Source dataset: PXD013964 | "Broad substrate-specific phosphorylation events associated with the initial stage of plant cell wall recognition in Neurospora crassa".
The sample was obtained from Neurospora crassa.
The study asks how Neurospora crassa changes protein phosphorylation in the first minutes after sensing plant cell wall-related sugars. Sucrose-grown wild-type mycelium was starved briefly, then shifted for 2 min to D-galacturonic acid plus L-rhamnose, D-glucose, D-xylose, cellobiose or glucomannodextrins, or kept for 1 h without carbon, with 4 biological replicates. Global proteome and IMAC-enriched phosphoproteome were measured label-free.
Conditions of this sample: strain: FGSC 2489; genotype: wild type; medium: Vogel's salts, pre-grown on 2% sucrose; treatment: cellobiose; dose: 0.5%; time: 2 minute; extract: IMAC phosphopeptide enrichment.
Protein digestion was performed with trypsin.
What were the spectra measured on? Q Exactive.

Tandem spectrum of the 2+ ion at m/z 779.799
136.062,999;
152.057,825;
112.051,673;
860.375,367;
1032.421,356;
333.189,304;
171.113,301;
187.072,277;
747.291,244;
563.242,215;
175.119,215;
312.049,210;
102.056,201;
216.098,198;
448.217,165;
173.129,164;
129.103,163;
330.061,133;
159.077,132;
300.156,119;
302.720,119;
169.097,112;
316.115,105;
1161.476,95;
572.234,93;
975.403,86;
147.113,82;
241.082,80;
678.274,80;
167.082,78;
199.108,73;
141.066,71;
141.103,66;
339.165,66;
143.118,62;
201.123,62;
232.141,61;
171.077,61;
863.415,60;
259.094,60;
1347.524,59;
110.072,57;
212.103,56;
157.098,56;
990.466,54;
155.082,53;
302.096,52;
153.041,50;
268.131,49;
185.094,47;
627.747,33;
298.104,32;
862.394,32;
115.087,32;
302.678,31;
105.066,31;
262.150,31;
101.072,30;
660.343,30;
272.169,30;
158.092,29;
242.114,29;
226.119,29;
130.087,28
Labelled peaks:
ion	m/z
y(1) +R	175.119
y(2) +G	232.141
y(3) +T	333.189
y(4) +D	448.217
y(5) +D	563.242
y(6) +D	678.274
b(2) +IG	171.113
b(3) +E	300.156
y(1)-NH3	158.092
y(7)-H3PO4	747.291
y(8)-H3PO4	860.375
y(9)-H3PO4	975.403
y(10)-H3PO4	1032.421
y(11)-H3PO4	1161.476
y(13)-H3PO4	1347.524
a(2)	143.118
internal-GEE-H2O	298.104
internal-GEE	316.115
imm. E	102.056
Rank 1: IGEEGDIS[Phospho]DDDTGR
Conf.: 0.99
PTMs: phosphorylation on S8
Elemental formula: C57H92N17O32P
Matched intensity: 35%
Bonds covered: 8 of 13
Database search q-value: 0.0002
Protein: DUF726 domain-containing protein (NCU02065, Q7SEZ8)
Location: 895-908
Taxon: Neurospora crassa
Order taken from the database: I1-G2, E4-S8